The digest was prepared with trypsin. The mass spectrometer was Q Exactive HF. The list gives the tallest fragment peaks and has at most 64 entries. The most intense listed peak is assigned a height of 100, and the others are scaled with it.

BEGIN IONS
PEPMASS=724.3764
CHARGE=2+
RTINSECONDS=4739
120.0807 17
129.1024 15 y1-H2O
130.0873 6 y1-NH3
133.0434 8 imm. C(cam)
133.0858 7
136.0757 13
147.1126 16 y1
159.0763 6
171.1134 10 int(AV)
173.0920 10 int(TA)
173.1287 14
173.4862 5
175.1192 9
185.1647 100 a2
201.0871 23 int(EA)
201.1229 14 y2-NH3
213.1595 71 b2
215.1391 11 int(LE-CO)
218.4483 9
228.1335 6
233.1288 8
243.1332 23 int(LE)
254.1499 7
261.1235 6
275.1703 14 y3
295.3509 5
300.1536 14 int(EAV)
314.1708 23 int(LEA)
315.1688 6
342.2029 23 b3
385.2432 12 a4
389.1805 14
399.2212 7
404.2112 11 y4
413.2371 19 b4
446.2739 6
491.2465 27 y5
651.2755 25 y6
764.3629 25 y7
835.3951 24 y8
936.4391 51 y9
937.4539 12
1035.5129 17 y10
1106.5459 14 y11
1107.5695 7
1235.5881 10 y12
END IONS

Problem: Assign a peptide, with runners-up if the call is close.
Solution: VLEAVTALC(+57.02)SEGAK
P(correct): 99%